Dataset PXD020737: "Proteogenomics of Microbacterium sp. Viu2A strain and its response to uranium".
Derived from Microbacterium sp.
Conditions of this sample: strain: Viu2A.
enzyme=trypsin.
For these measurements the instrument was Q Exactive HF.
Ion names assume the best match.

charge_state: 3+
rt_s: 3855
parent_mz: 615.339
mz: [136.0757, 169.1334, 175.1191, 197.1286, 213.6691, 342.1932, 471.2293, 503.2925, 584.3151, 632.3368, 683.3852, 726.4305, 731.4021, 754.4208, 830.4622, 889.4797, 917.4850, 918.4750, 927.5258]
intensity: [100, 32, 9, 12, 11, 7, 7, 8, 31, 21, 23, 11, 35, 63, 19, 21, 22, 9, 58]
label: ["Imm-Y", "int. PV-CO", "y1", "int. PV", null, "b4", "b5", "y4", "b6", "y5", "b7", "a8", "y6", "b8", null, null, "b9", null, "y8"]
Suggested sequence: RAGGEIVAYPVVETVQR
Match confidence: 99%
Alternative assignments: none in contention
Modifications: none; Elemental formula: C81H134N24O25; Calculated monoisotopic mass: 1842.9952 Da; Matched intensity: 88%; Cleavages seen: 10 of 16; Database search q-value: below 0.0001